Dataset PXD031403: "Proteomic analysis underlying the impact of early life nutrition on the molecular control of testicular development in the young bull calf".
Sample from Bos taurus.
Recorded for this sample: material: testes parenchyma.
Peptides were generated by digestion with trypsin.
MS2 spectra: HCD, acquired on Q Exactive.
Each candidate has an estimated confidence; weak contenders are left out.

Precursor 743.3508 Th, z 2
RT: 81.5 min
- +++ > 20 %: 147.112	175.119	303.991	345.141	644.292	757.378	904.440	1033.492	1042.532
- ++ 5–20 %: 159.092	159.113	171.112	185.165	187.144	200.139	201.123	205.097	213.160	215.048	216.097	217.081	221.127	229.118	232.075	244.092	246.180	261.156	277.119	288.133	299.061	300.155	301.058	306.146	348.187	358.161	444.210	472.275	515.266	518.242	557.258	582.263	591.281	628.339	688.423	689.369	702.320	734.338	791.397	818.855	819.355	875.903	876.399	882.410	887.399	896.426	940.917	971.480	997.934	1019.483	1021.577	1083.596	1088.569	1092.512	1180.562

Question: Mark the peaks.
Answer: 175.119 is y(1)+ | 557.258 is y(4)+ | 644.292 is y(5)+ | 757.378 is y(6)+ | 904.440 is y(7)+ | 1033.492 is y(8)+ | 205.097 is b(2)+ | 306.146 is b(3)+ | 582.263 is b(5)+ | 1180.562 is b(10)+ | 444.210 is y(7)-NH3++ | 288.133 is b(3)-H2O+ | 734.338 is precursor-H2O++

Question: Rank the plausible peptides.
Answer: FGTFEFLSNHMR
Confidence in the match: 0.99